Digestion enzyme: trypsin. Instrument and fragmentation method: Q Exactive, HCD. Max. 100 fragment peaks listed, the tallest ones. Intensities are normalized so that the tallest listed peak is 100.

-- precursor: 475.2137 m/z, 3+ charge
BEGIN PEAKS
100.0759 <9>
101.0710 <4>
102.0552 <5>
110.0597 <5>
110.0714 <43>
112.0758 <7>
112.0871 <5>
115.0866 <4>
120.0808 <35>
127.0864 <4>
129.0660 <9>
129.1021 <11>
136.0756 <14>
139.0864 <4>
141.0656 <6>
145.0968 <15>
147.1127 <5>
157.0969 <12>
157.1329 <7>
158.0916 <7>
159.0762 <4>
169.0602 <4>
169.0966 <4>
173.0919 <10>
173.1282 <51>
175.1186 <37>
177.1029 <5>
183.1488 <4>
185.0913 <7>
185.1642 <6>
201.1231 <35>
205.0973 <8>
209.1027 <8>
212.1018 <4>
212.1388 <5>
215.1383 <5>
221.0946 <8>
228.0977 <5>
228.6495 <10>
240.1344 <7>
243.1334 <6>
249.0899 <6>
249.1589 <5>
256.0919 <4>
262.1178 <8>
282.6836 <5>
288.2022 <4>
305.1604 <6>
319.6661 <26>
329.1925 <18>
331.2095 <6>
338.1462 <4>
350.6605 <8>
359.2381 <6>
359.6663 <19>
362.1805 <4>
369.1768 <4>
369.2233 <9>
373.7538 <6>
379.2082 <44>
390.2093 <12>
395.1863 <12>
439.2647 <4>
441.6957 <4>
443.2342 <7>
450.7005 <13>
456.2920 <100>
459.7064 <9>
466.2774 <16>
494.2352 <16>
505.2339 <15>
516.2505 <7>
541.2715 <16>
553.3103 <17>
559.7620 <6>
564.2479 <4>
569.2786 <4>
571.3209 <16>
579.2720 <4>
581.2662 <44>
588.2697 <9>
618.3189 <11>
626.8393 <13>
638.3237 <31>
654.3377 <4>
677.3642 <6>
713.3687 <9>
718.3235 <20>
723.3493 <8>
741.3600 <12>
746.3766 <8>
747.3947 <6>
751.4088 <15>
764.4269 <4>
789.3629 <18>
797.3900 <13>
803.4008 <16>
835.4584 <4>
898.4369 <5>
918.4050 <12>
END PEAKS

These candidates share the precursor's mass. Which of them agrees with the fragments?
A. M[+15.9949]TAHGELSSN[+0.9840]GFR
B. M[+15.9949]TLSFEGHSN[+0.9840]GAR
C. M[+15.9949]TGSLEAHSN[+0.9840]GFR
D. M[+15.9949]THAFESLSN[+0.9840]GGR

Option C, M[+15.9949]TGSLEAHSN[+0.9840]GFR. Ion matches (b and y): 6 for A, 5 for B, 14 for C and 3 for D.

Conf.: secure, 99%
Fragment annotation: 175.12: y1 | 379.21: y3 | 494.24: y4 | 581.27: y5 | 718.32: y6 | 359.67: y6(2+) | 789.36: y7 | 395.19: y7(2+) | 918.41: y8 | 459.71: y8(2+) | 516.25: y9(2+) | 559.76: y10(2+) | 588.27: y11(2+) | 249.09: b2 | 158.09: y1-17 | 305.16: y2-17 | 362.18: y3-17 | 350.66: y6-18(2+) | 450.70: y8-18(2+) | 579.27: y11-18(2+) | 185.09: b2-64 | 221.09: a2 | 338.15: internal EAH | 102.06: imm E | 110.07: imm H | 112.09: imm R-17 | 120.08: imm F